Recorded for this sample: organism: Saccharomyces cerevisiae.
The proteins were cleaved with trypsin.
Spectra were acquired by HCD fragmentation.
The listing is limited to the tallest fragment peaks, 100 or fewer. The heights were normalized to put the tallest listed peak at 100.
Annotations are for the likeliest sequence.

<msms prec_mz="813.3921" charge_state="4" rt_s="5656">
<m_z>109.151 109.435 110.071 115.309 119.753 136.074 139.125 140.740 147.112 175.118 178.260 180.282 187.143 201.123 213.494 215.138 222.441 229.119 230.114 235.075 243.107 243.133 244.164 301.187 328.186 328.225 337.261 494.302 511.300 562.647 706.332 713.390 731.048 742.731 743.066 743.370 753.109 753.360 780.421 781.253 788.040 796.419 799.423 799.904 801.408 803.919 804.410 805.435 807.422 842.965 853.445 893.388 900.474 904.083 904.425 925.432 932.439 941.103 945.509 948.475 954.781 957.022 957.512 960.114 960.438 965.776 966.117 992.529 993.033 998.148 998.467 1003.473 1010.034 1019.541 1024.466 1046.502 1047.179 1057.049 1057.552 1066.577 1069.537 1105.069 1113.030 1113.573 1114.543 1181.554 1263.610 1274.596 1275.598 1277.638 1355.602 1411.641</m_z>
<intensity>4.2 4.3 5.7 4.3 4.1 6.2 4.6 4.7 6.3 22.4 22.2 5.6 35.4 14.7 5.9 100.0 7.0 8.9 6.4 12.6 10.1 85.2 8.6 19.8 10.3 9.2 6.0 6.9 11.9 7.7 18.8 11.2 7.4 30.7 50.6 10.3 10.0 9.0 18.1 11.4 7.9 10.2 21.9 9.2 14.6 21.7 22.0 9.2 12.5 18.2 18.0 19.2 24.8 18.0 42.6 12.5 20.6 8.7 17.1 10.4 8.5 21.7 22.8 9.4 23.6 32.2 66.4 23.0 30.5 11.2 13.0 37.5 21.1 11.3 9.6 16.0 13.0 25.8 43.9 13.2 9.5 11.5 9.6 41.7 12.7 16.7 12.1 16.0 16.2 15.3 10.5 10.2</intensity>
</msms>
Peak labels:
mz,ion
215.138,a2
243.133,b2
966.117,y25(3+) 13C
904.425,y23(3+) 13C
1003.473,y26(3+)
965.776,y25(3+)
932.439,y8
301.187,y3
706.332,y12(2+)
904.083,y23(3+)
1181.554,y20(2+)
1275.598,y11 13C
1046.502,b18(2+)
1274.596,y11
801.408,y7
1411.641,y12
243.107,internal-GQG
1113.030,y19(2+)
328.225,a3
941.103,b24(3+)
244.164,y2
788.040,y20(3+)
147.112,y1
136.074,Y immonium
110.071,H immonium
Candidate peptides:
1. LELGQGQYHSIEHYALHDNIMEEIEGPK, probability 99%
Mass error: -0.2 ppm | Bonds covered: 14 of 27 | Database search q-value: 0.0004